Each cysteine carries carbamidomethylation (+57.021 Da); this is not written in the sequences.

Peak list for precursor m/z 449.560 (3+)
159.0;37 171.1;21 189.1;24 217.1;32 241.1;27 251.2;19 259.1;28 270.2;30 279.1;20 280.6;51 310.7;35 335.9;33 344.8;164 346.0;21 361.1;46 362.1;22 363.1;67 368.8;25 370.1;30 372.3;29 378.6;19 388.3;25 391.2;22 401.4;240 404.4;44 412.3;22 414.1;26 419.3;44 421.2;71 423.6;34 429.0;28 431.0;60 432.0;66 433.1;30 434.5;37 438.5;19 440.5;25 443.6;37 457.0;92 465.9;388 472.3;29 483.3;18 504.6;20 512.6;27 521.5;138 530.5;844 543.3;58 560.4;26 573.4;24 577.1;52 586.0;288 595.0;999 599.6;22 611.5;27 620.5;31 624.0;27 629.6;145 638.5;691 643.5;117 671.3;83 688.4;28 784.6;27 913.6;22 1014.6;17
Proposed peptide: ASEEEIQATRGR, probability 99%
Mods: none
Formula: C53H91N19O22
Calculated mass: 1345.6586 Da
Explained intensity: 72%
Bonds covered: 8 of 11
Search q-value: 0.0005
Annotated peaks: 159.0 b2; 270.2 b3-H2O; 344.8 y6++; 388.3 y3; 401.4 y7++; 457.0 y8-H2O++; 465.9 y8++; 521.5 y9-H2O++; 530.5 y9++; 560.4 y5; 586.0 y10-H2O++; 595.0 y10++; 629.6 y11-H2O++; 638.5 y11++; 671.3 y6-NH3; 688.4 y6

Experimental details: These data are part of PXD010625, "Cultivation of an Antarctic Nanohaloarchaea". Proteins were digested with trypsin. Acquired on Orbitrap Fusion Lumos. Fragment tolerance: 0.5 m/z.